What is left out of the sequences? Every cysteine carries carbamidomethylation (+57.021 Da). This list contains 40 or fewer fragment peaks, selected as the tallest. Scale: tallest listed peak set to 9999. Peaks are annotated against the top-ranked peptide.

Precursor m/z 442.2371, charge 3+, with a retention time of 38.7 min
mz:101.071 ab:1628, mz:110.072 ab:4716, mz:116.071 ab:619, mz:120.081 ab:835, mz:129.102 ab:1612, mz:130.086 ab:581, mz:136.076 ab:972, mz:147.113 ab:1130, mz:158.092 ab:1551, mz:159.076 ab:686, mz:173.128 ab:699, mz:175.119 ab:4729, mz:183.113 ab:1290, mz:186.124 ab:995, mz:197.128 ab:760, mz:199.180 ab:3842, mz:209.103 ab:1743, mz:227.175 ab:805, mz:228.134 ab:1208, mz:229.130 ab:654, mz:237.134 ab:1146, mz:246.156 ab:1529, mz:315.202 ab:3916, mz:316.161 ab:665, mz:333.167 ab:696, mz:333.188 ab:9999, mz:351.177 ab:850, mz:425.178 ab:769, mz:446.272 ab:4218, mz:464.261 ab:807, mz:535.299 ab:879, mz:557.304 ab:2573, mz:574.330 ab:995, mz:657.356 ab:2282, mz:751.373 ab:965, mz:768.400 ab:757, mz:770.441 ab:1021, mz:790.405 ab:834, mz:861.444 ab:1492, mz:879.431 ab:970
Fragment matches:
| m/z | ion |
|---|---|
| 175.119 | y(1) +R |
| 246.156 | y(2) +A |
| 333.188 | y(3) +S |
| 446.272 | y(4) +I |
| 574.330 | y(5) +Q |
| 790.405 | y(7) +TD |
| 861.444 | y(8) +A |
| 228.134 | b(2) +LN |
| 464.261 | b(4) +VH |
| 535.299 | b(5) +A |
| 751.373 | b(7) +TD |
| 879.431 | b(8) +Q |
| 158.092 | y(1)-NH3 |
| 229.130 | y(2)-NH3 |
| 316.161 | y(3)-NH3 |
| 557.304 | y(5)-NH3 |
| 159.076 | int. SA |
| 209.103 | int. HA |
| 237.134 | int. VH |
| 351.177 | int. NVH |
| 425.178 | int. HATD |
| 101.071 | imm. Q |
| 110.072 | imm. H |
What it could be: {"LNVHATDQISAR": "99%"}
Intensity explained: 67%
Cleavages seen: 8 of 11
Measured neutral mass: 1323.689 Da

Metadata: Digestion of the proteins employed trypsin. Acquisition was done on Q Exactive.